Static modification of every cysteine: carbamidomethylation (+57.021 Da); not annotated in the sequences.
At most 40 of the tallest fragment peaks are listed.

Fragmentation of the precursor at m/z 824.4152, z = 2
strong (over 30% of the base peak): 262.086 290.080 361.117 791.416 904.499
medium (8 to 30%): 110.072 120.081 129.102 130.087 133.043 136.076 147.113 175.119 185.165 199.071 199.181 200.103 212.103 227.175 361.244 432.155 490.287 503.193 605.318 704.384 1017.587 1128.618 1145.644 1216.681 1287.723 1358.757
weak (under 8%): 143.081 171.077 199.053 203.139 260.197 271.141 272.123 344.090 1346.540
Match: CEAAAQILSVDETIK
Reliability: 99%
Runners-up: n/a
Molecular formula: C69H118N18O26S; Intensity explained: 81%; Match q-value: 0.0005; Order not fixed by the main ion series: C1-E2
Annotated peaks: 147.113 y1, 260.197 y2, 361.244 y3, 490.287 y4, 605.318 y5, 704.384 y6, 791.416 y7, 904.499 y8, 1017.587 y9, 1145.644 y10, 1216.681 y11, 1287.723 y12, 1358.757 y13, 290.080 b2, 361.117 b3, 432.155 b4, 503.193 b5, 129.102 y1-H2O, 130.087 y1-NH3, 1128.618 y10-NH3, 133.043 a1, 262.086 a2, 143.081 int(AA), 199.181 int(IL-CO), 200.103 int(AQ), 227.175 int(IL), 271.141 int(AAQ), 272.123 int(EAA)

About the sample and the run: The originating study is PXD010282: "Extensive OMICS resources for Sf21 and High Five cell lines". The study covers Spodoptera frugiperda and Trichoplusia ni. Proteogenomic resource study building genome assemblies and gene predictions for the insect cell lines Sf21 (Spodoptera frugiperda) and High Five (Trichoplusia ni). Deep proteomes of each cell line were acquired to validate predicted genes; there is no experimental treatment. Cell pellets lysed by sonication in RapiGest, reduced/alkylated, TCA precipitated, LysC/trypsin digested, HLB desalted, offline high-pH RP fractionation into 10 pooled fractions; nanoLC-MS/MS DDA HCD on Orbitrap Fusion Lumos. Sample details: strain: Sf21; material: cells; extract: tryptic peptides, high pH reversed-phase prefractionated; method: MaxQuant Andromeda peak list, HCD FTMS. Enzyme used for proteolysis: trypsin. Where isotope peaks gave a fragment's charge, it was converted to its singly charged m/z.